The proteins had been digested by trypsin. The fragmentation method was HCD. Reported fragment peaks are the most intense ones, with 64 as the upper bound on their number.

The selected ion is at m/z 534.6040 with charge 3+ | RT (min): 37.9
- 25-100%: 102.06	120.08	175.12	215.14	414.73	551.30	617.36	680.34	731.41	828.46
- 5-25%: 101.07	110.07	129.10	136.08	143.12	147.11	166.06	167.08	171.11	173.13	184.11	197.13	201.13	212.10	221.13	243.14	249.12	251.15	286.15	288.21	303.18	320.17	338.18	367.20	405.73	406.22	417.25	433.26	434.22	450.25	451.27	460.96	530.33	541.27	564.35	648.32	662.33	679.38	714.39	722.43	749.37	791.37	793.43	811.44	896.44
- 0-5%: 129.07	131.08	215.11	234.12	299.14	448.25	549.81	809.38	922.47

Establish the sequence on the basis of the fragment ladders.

With a charge of 3+, the precursor at m/z 534.6040 amounts to 1600.790 Da as a neutral molecule.

Reading from the C-terminal end, the y series starts at water plus a proton (19.018):
y1 175.12: +156.10 = R
y2 303.18: +128.06 = Q
y3 450.25: +147.07 = F
y4 551.30: +101.05 = T
y5 680.34: +129.04 = E
y6 809.38: +129.04 = E
Between the last y ion and the whole peptide (MH+): 792.42 = an unresolved gap

Beginning at a proton (1.007), read the b ions from the N-terminus:
b2 251.15: +250.14 = maybe H + L/I; order not shown
b3 338.18: +87.03 = S
b4 451.27: +113.09 = L/I
b5 564.35: +113.08 = L/I
b6 679.38: +115.03 = D
b7 793.43: +114.05 = N
b8 922.47: +129.04 = E

Reading, N- to C-terminus: <250.14>SLLDNEETFQR (unresolved stretches are given as masses). Read L as L or I.

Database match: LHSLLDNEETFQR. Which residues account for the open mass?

- LH: calculated 250.143, observed 250.14
Total: 1600.785 Da calculated, 1600.790 Da from the precursor.

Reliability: very high, 99%
Ions assigned: 101.07 is immonium Q, 102.06 is immonium E, 110.07 is immonium H, 120.08 is immonium F, 175.12 is y1, 251.15 is b2, 286.15 is y2-NH3, 303.18 is y2, 320.17 is b3-H2O, 338.18 is b3, 450.25 is y3, 451.27 is b4, 551.30 is y4, 564.35 is b5, 662.33 is y5-H2O, 679.38 is b6, 680.34 is y5, 791.37 is y6-H2O, 793.43 is b7, 809.38 is y6, 922.47 is b8